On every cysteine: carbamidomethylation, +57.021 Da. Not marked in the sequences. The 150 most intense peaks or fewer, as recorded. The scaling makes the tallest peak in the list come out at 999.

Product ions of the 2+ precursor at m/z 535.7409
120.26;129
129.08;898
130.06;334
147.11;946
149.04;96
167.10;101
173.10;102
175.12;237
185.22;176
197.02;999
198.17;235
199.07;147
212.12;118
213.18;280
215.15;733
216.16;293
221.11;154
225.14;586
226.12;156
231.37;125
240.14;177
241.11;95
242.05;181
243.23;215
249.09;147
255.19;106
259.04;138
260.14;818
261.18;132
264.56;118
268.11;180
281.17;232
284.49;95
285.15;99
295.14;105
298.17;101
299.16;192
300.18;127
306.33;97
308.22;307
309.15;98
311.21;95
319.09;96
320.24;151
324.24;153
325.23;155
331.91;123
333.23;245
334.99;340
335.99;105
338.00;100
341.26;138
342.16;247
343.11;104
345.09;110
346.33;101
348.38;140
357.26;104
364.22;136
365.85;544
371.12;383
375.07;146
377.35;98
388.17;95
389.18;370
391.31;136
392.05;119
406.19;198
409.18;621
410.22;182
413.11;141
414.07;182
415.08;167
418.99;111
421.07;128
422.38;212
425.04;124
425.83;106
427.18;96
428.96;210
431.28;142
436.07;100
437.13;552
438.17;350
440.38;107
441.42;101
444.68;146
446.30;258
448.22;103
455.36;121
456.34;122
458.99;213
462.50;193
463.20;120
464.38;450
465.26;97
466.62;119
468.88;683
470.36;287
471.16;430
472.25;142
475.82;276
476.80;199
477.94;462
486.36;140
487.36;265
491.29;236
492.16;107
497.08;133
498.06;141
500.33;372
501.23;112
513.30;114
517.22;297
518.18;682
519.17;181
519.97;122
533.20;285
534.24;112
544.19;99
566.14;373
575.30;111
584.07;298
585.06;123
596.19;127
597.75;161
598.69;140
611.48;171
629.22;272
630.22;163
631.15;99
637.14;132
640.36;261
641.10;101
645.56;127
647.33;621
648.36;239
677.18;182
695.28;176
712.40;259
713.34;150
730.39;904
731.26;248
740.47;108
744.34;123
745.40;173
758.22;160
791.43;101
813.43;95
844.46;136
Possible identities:
* ELT[Phospho]EEELK - 0.99
Mods: phosphorylation on T3; Molecular formula: C42H72N9O21P; Matched intensity: 25%; Bond coverage: 6 of 7; Precursor neutral mass: 1069.467 Da; Residues the ladder does not order: L2-T3
Assignments:
129.08	y1-H2O
147.11	y1
215.15	a2
225.14	b2-H2O
260.14	y2
365.85	y6-H3PO4++
389.18	y3
471.16	y7++
518.18	y4
519.17	y4 13C
647.33	y5
648.36	y5 13C
730.39	y6-H3PO4
731.26	y6-H3PO4 13C

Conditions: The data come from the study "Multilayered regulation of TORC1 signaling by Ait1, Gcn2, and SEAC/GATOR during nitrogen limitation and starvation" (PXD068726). Organism(s): Saccharomyces cerevisiae. The digesting enzyme was trypsin. Measurements were performed with Orbitrap Fusion Lumos as the instrument. Expect fragment mass errors of up to 0.5 m/z.